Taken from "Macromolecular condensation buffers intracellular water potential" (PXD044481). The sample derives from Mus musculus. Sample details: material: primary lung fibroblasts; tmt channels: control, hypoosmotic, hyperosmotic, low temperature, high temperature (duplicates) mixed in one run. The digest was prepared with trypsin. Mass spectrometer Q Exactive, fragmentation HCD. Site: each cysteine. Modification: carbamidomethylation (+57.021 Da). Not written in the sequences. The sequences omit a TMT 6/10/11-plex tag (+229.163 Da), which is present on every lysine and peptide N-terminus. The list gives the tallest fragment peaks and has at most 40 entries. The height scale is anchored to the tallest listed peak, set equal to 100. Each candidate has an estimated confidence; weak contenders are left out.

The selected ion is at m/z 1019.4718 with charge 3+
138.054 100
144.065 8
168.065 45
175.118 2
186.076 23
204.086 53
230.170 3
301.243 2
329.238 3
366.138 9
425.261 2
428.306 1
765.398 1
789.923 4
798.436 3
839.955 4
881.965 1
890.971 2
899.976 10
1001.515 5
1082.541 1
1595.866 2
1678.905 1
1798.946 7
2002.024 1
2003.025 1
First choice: VVN[+1460.5288]STTGPGEHLR
Assignment confidence: 90%
Molecular formula: C121[13C]4H207N24[15N]O62
Mass error: +0.6 ppm
Cleavages seen: 5 of 12
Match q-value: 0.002
Source protein: Thrombospondin-1 (Thbs1, P35441)
Residues: 1065-1077
Taxon: Mus musculus
Precursor neutral mass: 3055.394 Da
Order taken from the database: N3-T6, G7-E10, H11-L12
Peak identities: 138.05 -> ox HexNAc fragment | 144.07 -> ox HexNAc fragment | 168.07 -> ox HexNAc-2H2O | 175.12 -> y(1) | 186.08 -> ox HexNAc-H2O | 204.09 -> ox HexNAc | 230.17 -> tag ion | 301.24 -> a(1) | 329.24 -> b(1) | 366.14 -> ox HexHexNAc | 425.26 -> y(3) | 428.31 -> b(2) | 765.40 -> y(7) | 798.44 -> Y0^2 | 899.98 -> Y1^2 | 1001.52 -> Y2^2 | 1082.54 -> Y3^2 | 1595.87 -> Y0 | 1798.95 -> Y1 | 2002.02 -> Y2 | 2003.03 -> Y2+i